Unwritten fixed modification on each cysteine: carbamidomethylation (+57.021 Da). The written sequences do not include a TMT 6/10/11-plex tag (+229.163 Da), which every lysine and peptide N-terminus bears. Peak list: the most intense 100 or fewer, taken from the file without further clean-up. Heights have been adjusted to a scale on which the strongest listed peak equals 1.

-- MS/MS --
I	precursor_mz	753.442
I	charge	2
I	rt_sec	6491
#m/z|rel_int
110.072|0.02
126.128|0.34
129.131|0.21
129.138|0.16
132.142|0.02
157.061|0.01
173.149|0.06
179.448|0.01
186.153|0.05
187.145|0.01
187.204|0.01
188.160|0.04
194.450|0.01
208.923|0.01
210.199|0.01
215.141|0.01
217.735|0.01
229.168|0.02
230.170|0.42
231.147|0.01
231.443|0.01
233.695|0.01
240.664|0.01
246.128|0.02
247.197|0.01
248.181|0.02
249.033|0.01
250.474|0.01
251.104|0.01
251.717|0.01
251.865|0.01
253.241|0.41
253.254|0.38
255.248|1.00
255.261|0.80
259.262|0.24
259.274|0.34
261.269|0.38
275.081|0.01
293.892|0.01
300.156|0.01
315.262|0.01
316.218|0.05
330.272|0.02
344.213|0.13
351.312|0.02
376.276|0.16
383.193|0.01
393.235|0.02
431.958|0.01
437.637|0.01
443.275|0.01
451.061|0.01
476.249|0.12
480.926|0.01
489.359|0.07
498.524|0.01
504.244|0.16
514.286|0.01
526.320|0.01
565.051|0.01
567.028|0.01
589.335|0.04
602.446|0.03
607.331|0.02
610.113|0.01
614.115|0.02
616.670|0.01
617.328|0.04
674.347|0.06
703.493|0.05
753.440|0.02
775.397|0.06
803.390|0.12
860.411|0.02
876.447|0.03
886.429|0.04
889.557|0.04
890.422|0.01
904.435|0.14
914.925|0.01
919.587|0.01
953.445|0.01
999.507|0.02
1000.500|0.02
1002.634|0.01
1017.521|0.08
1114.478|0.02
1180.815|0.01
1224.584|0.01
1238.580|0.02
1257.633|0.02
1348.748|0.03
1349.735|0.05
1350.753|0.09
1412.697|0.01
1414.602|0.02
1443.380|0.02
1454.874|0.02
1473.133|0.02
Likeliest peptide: NCIGETLIK (confidence 99%)
Mods: only the fixed ones
Molecular formula: C60[13C]8H118N14[15N]2O19S
Theoretical neutral mass: 1504.8689 Da
Share of listed intensity explained: 36%
Backbone bonds with an ion: 8 of 8
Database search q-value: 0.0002
Observed mass: 1504.869 Da
Stretches of unproven order: none
Fragment matches:
* 230.17 = tag ion
* 126.13 = reporter
* 129.13 = reporter
* 376.28 = y(1)
* 129.14 = reporter
* 504.24 = b(2)
* 904.44 = b(6)
* 344.21 = b(1)
* 803.39 = b(5)
* 476.25 = a(2)
* 1017.52 = b(7)
* 489.36 = y(2)
* 674.35 = b(4)
* 775.40 = a(5)
* 703.49 = y(4)
* 316.22 = a(1)
* 617.33 = b(3)
* 886.43 = b(6)-H2O
* 889.56 = y(6)
* 589.34 = a(3)
* 602.45 = y(3)
* 876.45 = a(6)
* 753.44 = precursor++
* 1000.50 = b(7)-NH3
* 999.51 = b(7)-H2O
* 300.16 = internal IGE
* 1002.63 = y(7)

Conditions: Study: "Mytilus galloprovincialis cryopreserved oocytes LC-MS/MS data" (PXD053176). The sample is from Mytilus galloprovincialis. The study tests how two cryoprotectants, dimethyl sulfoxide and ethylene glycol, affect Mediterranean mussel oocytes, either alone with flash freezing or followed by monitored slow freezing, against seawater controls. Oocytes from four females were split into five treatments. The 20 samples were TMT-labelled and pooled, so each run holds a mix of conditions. Experimental condition: material: oocytes; multiplexed conditions: seawater control, DMSO 1.5 M, ethylene glycol 1.5 M, each cryoprotectant with flash freezing or monitored slow freezing; fraction: 5. Digestion of the proteins employed trypsin. MS used: LTQ Orbitrap Elite.